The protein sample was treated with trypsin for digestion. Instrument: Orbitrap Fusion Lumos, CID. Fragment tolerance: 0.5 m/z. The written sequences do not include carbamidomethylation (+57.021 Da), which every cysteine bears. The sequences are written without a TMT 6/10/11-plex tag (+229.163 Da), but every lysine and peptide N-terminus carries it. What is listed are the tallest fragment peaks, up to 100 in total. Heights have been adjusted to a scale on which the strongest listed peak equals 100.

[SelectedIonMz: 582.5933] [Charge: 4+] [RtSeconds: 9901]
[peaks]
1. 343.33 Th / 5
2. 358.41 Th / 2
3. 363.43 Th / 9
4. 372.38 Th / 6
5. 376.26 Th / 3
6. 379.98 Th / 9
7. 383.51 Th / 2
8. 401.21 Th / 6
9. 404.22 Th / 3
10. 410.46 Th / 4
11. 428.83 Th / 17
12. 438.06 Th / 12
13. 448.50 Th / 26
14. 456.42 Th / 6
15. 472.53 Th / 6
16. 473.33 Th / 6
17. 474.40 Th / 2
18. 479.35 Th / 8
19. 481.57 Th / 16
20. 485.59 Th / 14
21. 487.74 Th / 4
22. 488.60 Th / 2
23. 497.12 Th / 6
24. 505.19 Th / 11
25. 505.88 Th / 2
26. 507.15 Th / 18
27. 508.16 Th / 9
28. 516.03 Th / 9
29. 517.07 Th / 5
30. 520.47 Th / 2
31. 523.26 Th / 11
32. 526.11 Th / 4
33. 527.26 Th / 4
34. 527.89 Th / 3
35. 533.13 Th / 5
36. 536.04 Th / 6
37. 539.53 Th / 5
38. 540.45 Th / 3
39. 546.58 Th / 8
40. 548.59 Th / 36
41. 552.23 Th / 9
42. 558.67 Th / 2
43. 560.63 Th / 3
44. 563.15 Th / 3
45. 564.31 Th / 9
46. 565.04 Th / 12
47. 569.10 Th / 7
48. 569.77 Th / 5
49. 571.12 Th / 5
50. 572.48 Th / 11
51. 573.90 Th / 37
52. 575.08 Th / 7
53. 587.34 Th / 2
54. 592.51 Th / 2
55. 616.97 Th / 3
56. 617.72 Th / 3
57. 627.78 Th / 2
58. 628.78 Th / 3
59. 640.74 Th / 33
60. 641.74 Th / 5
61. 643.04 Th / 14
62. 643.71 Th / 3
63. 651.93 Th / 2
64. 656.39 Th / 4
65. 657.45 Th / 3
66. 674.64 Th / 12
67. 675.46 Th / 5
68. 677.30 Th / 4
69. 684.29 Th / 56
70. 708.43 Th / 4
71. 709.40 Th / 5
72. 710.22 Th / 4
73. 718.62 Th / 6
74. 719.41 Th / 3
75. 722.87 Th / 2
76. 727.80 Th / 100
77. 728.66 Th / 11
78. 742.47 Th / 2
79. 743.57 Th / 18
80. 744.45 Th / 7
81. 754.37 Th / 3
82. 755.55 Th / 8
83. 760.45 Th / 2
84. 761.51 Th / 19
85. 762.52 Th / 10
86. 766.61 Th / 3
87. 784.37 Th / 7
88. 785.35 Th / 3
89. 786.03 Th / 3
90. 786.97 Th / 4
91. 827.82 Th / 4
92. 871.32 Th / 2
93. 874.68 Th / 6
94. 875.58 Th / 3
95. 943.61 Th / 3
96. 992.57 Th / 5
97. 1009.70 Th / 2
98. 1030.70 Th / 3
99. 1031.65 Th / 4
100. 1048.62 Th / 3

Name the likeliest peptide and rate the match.
LPFSSLSSLASLHKPER (0.99)

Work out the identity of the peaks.
343.33 b1, 379.98 y4²⁺, 401.21 y3, 448.50 y5²⁺, 485.59 y11³⁺, 516.03 b8-H2O²⁺, 523.26 y12³⁺, 548.59 y7²⁺, 552.23 y13³⁺, 572.48 b9-H2O²⁺, 587.34 b3, 640.74 y9²⁺, 684.29 y10²⁺, 727.80 y11²⁺, 743.57 b5-H2O, 744.45 b5-H2O 13C, 761.51 b5, 762.52 b5 13C, 1048.62 b8

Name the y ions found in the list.
y3, y4, y5, y7, y9, y10, y11, y12 and y13.

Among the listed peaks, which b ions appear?
b1, b3, b5 and b8.